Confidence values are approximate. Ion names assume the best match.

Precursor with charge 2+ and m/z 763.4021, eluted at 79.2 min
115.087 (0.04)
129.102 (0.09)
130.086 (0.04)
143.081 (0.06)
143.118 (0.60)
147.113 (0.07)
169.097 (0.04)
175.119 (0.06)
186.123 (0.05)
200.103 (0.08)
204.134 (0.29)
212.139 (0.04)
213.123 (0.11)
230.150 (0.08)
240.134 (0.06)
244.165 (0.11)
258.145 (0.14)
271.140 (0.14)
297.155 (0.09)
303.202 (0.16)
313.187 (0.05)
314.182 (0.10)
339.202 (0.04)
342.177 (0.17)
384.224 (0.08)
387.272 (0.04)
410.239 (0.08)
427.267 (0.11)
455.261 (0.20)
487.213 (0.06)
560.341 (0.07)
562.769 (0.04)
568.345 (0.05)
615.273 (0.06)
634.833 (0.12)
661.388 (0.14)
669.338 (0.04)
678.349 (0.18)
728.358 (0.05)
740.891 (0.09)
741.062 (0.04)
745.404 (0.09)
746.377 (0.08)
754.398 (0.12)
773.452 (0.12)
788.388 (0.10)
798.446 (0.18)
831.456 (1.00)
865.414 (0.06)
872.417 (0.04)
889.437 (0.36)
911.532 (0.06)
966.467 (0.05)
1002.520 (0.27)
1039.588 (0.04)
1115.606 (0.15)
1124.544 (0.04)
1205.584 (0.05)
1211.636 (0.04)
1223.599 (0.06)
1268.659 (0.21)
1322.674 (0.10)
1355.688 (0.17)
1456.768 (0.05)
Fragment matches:
  147.113 y1 +K
  204.134 y2 +G
  303.202 y3 +V
  560.341 y6 +GTV
  661.388 y7 +T
  798.446 y8 +H
  911.532 y9 +L
  1039.588 y10 +Q
  1211.636 y12 +GD
  1268.659 y13 +G
  634.833 y13²⁺
  1355.688 y14 +S
  678.349 y14²⁺
  258.145 b2 +[Carbamidomethyl]-LS
  487.213 b5 +GGD
  615.273 b6 +Q
  728.358 b7 +L
  865.414 b8 +H
  966.467 b9 +T
  562.769 b11²⁺ +GT
  1223.599 b12 +V
  1322.674 b13 +V
  129.102 y1-H2O
  130.086 y1-NH3
  186.123 y2-H2O
  669.338 y14-H2O²⁺
  240.134 b2-H2O
  297.155 b3-H2O
  1205.584 b12-H2O
  143.118 a1
  230.150 a2
  754.398 p-H2O²⁺
Candidate peptides:
1) [Carbamidomethyl]-LSGGDQLHTGTVVGK	70%
Precursor neutral mass: 1524.790 Da

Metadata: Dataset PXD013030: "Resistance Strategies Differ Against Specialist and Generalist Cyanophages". Sample conditions: organism: Synechococcus; treatment: cyanophage infection. Proteins were cut into peptides with trypsin. Mass spectrometer: Q Exactive. Fragmentation method: HCD.